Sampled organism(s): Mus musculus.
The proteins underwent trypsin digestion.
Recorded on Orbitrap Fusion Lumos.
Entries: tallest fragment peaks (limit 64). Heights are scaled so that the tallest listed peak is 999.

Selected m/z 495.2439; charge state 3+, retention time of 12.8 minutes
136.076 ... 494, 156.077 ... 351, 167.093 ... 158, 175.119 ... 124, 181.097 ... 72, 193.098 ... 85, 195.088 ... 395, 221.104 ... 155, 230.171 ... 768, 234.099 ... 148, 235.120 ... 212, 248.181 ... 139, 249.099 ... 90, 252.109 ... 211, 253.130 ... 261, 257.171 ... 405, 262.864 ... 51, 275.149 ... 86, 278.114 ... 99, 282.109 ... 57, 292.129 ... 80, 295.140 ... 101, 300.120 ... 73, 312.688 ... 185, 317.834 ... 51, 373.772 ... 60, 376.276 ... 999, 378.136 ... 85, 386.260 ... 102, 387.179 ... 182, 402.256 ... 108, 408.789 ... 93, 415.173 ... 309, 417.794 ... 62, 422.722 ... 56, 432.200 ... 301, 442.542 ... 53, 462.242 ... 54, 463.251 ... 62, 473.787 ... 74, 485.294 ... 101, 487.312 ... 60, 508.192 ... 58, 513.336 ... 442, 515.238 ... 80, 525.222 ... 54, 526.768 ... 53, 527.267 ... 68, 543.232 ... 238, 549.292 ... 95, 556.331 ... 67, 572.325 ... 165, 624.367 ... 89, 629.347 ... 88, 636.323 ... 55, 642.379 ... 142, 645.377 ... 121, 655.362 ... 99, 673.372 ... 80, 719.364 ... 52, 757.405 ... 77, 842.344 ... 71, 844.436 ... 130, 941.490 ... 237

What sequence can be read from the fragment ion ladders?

Precursor m/z 495.2439 at 3+ works out to 1482.710 Da neutral mass.

Reading from the C-terminal end, the y series starts at water plus a proton (19.018):
y1 376.276: +357.258 = K(+229.16)
y2 513.336: +137.060 = H
y3 642.379: +129.043 = E
y4 757.405: +115.026 = D
y5 844.436: +87.031 = S
y6 941.490: +97.054 = P
Last y ion to MH+: 542.23 = a gap (residues unknown)

b ladder, read from the N-terminal end, beginning with a proton (1.007):
b2 195.088: +194.081 = a gap that could be G + H
b3 252.109: +57.021 = G
b4 415.173: +163.064 = Y
b5 543.232: +128.059 = Q
b 842.344: +299.112 = a gap (residues unknown)
From the last b ion to the whole peptide (MH+ - H2O): 623.36 = a gap (residues unknown)

So far the sequence reads [gap 194.081]GYQPSDEHK[TMT6plex], with masses in place of the unread parts.

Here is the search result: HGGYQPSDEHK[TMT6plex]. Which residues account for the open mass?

Gap 194.081 -> HG (194.080)
The peptide's calculated mass is 1482.705 Da.

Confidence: 99%
Fragment matches: 136.076 (Y immonium) | 167.093 (a_2) | 195.088 (b_2) | 230.171 (intact tag) | 234.099 (b_3-H2O) | 252.109 (b_3) | 257.171 (y_2^2+) | 278.114 (int GGY) | 282.109 (int PSD-H2O) | 292.129 (int YQ) | 300.120 (int PSD) | 312.688 (y_3-H2O^2+) | 376.276 (y_1) | 387.179 (a_4) | 415.173 (b_4) | 422.722 (y_5^2+) | 462.242 (y_6-H2O^2+) | 513.336 (y_2) | 515.238 (a_5) | 525.222 (b_5-H2O) | 526.768 (y_7-NH3^2+) | 527.267 (y_7-NH3^2+ iso1) | 543.232 (b_5) | 624.367 (y_3-H2O) | 642.379 (y_3) | 757.405 (y_4) | 842.344 (b_8) | 844.436 (y_5) | 941.490 (y_6)